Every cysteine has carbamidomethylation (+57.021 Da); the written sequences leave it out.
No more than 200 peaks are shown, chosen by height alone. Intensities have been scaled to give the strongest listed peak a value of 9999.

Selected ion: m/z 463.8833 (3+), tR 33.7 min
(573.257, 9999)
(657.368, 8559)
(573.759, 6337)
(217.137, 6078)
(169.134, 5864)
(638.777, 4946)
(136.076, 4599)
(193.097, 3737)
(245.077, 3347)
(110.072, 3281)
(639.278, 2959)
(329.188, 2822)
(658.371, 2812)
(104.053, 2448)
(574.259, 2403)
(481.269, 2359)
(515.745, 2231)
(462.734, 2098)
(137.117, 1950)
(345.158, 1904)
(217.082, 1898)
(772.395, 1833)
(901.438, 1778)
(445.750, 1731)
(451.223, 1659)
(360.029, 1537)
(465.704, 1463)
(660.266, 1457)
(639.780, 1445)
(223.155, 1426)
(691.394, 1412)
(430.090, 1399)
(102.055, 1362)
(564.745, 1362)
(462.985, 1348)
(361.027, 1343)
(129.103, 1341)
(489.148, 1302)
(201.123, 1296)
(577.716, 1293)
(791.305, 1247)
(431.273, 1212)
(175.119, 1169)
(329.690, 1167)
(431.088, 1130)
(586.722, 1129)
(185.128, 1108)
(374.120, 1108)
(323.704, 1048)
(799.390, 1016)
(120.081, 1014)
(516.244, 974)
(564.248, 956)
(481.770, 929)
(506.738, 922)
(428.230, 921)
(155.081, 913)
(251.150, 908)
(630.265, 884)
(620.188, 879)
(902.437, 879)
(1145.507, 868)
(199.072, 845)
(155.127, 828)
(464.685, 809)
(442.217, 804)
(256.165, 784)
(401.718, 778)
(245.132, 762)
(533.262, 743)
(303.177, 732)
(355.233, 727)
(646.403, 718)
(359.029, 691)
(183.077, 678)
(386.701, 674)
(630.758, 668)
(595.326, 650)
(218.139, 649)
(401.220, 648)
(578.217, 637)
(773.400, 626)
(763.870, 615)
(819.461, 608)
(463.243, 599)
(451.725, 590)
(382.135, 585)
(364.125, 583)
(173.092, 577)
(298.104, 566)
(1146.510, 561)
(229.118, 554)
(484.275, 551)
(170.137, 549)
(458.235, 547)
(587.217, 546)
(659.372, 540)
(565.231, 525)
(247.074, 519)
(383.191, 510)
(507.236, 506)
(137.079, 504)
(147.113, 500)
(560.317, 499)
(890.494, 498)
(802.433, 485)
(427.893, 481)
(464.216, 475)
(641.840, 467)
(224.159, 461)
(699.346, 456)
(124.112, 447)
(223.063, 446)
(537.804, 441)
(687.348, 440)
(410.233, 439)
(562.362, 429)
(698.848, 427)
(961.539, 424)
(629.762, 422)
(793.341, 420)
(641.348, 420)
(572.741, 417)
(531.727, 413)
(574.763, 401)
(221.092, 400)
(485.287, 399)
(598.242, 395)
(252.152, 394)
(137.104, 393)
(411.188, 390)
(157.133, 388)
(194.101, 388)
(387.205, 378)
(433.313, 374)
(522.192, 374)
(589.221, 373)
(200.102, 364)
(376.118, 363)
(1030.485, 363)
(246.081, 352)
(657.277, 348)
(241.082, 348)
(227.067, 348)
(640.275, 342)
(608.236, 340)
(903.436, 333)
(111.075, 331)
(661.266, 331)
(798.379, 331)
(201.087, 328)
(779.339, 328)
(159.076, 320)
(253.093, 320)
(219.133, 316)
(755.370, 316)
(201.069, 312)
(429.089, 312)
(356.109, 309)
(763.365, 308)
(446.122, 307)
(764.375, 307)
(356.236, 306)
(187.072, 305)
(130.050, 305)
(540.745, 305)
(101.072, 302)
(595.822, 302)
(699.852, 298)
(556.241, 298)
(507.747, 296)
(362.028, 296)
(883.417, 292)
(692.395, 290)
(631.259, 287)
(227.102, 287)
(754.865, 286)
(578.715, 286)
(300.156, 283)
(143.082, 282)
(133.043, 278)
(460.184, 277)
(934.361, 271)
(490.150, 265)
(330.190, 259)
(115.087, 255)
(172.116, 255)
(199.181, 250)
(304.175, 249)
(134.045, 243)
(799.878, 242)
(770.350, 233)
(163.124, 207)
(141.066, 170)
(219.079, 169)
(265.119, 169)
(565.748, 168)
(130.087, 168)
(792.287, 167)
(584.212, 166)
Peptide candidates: {"IMN[Deamidated]EEDPEKQR": "very strong"}
Calculated monoisotopic mass: 1388.6242 Da
Precursor mass error: +2.8 ppm
Backbone bonds with an ion: 10 of 10
From protein: PAT complex subunit CCDC47 (CCDC47, Q96A33)
Protein positions: 444-454
Protein's organism: Homo sapiens
Measured neutral mass: 1388.628 Da
Peak assignments:
101.072 → imm(Q)
102.055 → imm(E)
104.053 → imm(M)
175.119 → y1
217.137 → a2
218.139 → a2 13C
245.132 → b2
303.177 → y2
329.188 → y5++
329.690 → y5++ 13C
330.190 → y5++ 13C2
356.109 → int N[Deamidated]EE-H2O
374.120 → int N[Deamidated]EE
376.118 → int MN[Deamidated]E
386.701 → y6++
387.205 → y6++ 13C
431.273 → y3
442.217 → y7-H2O++
451.223 → y7++
451.725 → y7++ 13C
489.148 → int N[Deamidated]EED
490.150 → int N[Deamidated]EED 13C
506.738 → y8-H2O++
507.236 → y8-H2O++ 13C
515.745 → y8++
516.244 → y8++ 13C
560.317 → y4
564.248 → y9-H2O++
564.745 → y9-NH3++
573.257 → y9++
573.759 → y9++ 13C
574.259 → y9++ 13C2
574.763 → y9++ 13C3
630.265 → y10-NH3++
638.777 → y10++
639.278 → y10++ 13C
639.780 → y10++ 13C2
657.368 → y5
658.371 → y5 13C
659.372 → y5 13C2
755.370 → y6-NH3
772.395 → y6
773.400 → y6 13C
901.438 → y7
902.437 → y7 13C
903.436 → y7 13C2
1030.485 → y8
1145.507 → y9
1146.510 → y9 13C

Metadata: Organism: Homo sapiens. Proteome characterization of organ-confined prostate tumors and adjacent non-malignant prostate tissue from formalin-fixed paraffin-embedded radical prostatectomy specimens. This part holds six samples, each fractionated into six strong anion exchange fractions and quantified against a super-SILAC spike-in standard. Conditions of this sample: material: prostate tissue, FFPE radical prostatectomy; extract: whole cell protein extract, FASP digest; method: super-SILAC spike-in, SAX fractionation, Q Exactive. Peptides were produced with trypsin as the protease. Fragment ions were generated by HCD.